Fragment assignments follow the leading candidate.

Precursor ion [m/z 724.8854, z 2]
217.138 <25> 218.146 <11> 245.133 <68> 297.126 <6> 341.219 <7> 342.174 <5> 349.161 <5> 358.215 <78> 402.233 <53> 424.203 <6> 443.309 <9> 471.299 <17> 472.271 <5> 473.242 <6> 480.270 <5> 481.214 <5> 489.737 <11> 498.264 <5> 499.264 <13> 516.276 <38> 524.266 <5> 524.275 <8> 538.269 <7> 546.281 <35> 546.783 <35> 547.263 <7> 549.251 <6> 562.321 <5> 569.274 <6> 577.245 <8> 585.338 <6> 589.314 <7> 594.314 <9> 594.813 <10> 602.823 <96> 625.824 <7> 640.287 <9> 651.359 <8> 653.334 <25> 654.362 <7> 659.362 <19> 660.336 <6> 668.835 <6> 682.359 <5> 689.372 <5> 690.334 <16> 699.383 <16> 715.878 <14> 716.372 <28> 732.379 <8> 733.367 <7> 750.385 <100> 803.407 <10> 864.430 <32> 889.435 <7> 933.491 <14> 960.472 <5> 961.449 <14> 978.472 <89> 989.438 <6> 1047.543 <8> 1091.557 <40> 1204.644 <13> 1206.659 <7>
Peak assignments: y7 (750.385), y11²⁺ (602.823), y9 (978.472), b3 (358.215), b2 (245.133), y4 (402.233), y10 (1091.557), y5 (516.276), y10²⁺ M+1 (546.783), y10²⁺ (546.281), y8 (864.430), precursor-NH3²⁺ (716.372), y6 (653.334), a2 (217.138), y12²⁺ (659.362), b4 (471.299), b6 (699.383), b8 (933.491), precursor-H2O²⁺ (715.878), y9-NH3 (961.449), y11 (1204.644), y9²⁺ (489.737), y11-NH3²⁺ M+1 (594.813), y11-NH3²⁺ (594.314), y7-H2O (732.379), b9²⁺ (524.275), b9 (1047.543), internal IIN (341.219), y7-NH3 (733.367), internal PHNPT (547.263), y8-NH3²⁺ (424.203), b5 (585.338), b6-NH3 (682.359), internal NPH (349.161), y5-H2O (498.264), internal INN (342.174)
Assignment: MIIINNPHNPTGK, confident
Mods: none; Molecular formula: C63H105N19O18S; Share of listed intensity explained: 83%; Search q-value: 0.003; Observed mass: 1447.756 Da

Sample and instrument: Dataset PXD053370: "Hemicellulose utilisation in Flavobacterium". Organism(s): Flavobacterium sp. F52. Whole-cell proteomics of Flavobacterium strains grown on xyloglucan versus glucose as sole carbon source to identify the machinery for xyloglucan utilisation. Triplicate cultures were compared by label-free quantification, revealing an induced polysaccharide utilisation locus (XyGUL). Experimental condition: strain: DSM2064 (UW101); material: whole cells; medium: minimal A medium with xyloglucan. Proteins were digested with trypsin. Measurements were performed with Orbitrap Fusion as the instrument.